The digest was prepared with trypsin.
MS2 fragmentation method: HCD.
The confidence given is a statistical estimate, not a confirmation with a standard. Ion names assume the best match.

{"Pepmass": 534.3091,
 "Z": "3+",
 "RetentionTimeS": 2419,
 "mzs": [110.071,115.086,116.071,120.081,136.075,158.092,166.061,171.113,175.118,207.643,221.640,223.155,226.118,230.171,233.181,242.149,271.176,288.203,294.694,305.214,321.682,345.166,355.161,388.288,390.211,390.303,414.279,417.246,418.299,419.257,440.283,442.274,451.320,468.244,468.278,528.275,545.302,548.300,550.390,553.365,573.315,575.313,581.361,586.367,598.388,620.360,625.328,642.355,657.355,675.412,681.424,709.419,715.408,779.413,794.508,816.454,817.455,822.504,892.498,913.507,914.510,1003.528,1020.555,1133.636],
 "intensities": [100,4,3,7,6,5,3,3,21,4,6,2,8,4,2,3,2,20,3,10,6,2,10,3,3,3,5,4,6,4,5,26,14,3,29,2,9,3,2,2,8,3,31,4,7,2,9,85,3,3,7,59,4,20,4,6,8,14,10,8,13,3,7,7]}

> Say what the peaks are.
175.118 → y(1) +R
288.203 → y(2) +L
417.246 → y(3) +E
545.302 → y(4) +Q
642.355 → y(5) +P
321.682 → y(5)(2+)
779.413 → y(6) +H
390.211 → y(6)(2+)
892.498 → y(7) +I
1020.555 → y(8) +Q
1133.636 → y(9) +L
468.278 → b(1) +(tmtpro)-Y
581.361 → b(2) +L
709.419 → b(3) +Q
822.504 → b(4) +I
657.355 → b(8)(2+)
158.092 → y(1)-NH3
271.176 → y(2)-NH3
528.275 → y(4)-NH3
625.328 → y(5)-NH3
1003.528 → y(8)-NH3
440.283 → a(1)
553.365 → a(2)
681.424 → a(3)
794.508 → a(4)
226.118 → PQ internal
242.149 → LQ internal
355.161 → PQE internal
468.244 → PQEL internal
110.071 → H immonium
136.075 → Y immonium
305.214 → intact tag

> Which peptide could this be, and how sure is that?
(tmtpro)-YLQIHPQELR (0.99)

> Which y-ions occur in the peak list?
y1, y2, y3, y4, y5, y6, y7, y8 and y9.

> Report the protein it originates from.
DNA damage-binding protein 1 (DDB1, Q16531), residues 518 to 527.

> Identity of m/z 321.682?
m/z 321.682 = y(5)(2+); the last 5 residues (PQELR), charge 2+.

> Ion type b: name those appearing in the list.
b1, b2, b3, b4 and b8.